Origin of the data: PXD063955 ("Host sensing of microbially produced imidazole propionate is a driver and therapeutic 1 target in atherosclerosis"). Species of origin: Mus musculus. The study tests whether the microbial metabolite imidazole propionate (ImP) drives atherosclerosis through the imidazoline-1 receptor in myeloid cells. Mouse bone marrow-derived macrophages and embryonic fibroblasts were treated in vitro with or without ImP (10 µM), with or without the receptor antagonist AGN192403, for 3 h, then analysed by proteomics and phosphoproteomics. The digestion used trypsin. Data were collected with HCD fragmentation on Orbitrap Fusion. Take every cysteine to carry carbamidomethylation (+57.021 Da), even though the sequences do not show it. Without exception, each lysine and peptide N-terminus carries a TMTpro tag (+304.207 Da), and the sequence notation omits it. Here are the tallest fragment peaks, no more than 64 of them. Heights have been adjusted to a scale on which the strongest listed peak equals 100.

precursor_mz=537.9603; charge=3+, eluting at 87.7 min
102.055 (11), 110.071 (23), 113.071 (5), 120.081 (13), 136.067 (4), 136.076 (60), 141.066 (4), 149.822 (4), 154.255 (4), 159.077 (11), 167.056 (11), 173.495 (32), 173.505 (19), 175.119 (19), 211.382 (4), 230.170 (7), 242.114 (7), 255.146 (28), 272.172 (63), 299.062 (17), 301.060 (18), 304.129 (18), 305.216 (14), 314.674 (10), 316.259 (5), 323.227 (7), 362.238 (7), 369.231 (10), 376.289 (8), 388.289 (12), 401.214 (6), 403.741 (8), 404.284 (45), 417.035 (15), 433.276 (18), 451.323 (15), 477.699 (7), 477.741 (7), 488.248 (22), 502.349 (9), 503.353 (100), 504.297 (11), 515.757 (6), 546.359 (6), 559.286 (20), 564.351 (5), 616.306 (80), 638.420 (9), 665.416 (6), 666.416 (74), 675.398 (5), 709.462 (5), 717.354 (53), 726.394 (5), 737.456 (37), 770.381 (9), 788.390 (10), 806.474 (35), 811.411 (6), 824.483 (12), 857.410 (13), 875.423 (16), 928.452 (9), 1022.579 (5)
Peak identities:
immonium E 102.055
immonium Y 136.076
internal AS-H2O 141.066
internal AS 159.077
y1 175.119
y2-NH3 255.146
y2 272.172
intact tag 305.216
a1 376.289
y3 401.214
b1 404.284
y4 488.248
b2 503.353
y5 559.286
y6 616.306
a3 638.420
b3 666.416
a4 709.462
y7 717.354
b4 737.456
y8-H2O 770.381
y8 788.390
b5-H2O 806.474
b5 824.483
y9-H2O 857.410
y9 875.423
y10-H2O 928.452
Best match: VVYASATGASEPR
Certainty: 0.99
Runners-up: none in contention
Modifications: only the fixed ones
Formula: C64[13C]7H115N17[15N]2O23
Calculated mass: 1610.8589 Da
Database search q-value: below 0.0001
Neutral mass: 1610.859 Da
Residues the ladder does not order: none